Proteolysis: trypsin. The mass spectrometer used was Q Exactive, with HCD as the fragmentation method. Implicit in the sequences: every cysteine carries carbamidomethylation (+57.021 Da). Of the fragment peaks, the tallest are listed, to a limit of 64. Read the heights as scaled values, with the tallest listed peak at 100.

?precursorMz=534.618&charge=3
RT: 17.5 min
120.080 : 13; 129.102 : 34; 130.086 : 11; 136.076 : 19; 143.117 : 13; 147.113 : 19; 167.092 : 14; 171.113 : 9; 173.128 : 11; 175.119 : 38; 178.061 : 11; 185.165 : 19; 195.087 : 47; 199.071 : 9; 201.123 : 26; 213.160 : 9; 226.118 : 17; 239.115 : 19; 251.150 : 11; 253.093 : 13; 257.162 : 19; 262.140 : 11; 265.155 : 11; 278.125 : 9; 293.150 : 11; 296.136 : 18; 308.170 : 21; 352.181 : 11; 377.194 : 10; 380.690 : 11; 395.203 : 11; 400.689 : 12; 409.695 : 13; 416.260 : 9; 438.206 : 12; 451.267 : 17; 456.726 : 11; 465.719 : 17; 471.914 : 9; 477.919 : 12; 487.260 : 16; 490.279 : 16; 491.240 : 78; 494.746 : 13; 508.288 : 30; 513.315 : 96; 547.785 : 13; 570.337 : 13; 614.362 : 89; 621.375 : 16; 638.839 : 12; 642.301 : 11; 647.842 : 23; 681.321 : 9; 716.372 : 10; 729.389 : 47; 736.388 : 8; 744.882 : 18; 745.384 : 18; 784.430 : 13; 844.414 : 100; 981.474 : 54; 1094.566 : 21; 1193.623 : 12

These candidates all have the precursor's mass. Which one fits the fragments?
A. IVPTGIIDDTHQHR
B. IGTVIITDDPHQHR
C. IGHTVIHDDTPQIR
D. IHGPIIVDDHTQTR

(C)
Matched b and y ions by option: 3 for A, 4 for B, 20 for C and 5 for D.

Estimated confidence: secure
Fragment annotation:
* 844.414 = y7+
* 513.315 = y4+
* 614.362 = y5+
* 491.240 = y8++
* 981.474 = y8+
* 729.389 = y6+
* 195.087 = int(GH)
* 175.119 = y1+
* 508.288 = b5+
* 201.123 = int(TV)
* 647.842 = y11++
* 1094.566 = y9+
* 308.170 = b3+
* 185.165 = int(VI-CO)
* 257.162 = y4++
* 239.115 = int(HT)
* 745.384 = y13++ isotope
* 296.136 = int(GHT)
* 744.882 = y13++
* 451.267 = int(HTVI)
* 226.118 = int(PQ)
* 490.279 = b5-H2O+
* 621.375 = b6+
* 167.092 = int(GH-CO)
* 547.785 = y9++
* 253.093 = int(HD)
* 143.117 = a2+
* 494.746 = b9++
* 1193.623 = y10+
* 638.839 = y11-H2O++
* 477.919 = y12+++
* 395.203 = int(GHTV)
* 173.128 = int(TV-CO)
* 251.150 = int(IH)
* 716.372 = y12++
* 278.125 = int(GHT-H2O)
* 213.160 = int(VI)
* 171.113 = b2+
* 416.260 = y3+